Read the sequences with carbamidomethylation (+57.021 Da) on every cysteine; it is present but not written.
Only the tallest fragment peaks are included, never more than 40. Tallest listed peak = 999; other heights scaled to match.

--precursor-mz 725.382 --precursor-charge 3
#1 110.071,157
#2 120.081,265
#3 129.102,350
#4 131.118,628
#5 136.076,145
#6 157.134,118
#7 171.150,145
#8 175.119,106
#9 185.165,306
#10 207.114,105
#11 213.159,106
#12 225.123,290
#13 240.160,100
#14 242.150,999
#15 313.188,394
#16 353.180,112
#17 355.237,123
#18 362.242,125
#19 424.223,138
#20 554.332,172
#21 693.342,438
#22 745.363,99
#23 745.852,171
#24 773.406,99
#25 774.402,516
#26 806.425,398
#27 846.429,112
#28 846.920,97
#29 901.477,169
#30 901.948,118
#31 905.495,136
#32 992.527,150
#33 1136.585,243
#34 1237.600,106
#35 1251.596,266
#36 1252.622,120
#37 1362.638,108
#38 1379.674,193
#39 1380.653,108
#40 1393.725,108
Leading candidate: LQLQALQQN[Deamidated]GSSVLSEDKSK, 0.98
Mods: deamidation on N9
Calculated mass: 2173.1226 Da
Bond coverage: 12 of 19
Taxon: Homo sapiens
Observed mass: 2173.124 Da
Residues the ladder does not order: L1-Q2, L6-Q7, G10-S11, S15-D17, K18-K20
Interpreted peaks: y1-H2O+ 129.10 | int. VL-CO 185.17 | int. VL 213.16 | b2-NH3+ 225.12 | b2+ 242.15 | int. LQA 313.19 | b3+ 355.24 | y3+ 362.24 | b5+ 554.33 | y6+ 693.34 | y14-H2O++ 745.36 | y14-NH3++ 745.85 | y7+ 806.43 | y16++ 846.43 | y17-NH3++ 901.95 | y8+ 905.50 | y9+ 992.53 | y11+ 1136.59 | y12+ 1251.60 | b12-NH3+ 1252.62 | y13-NH3+ 1362.64 | y13+ 1379.67

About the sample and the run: The sample was sourced from Homo sapiens. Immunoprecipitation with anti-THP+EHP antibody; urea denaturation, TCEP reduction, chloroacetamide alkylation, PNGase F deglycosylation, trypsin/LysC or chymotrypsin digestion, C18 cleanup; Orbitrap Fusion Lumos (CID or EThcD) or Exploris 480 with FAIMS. The proteins had been digested by trypsin. Dissociation method: HCD.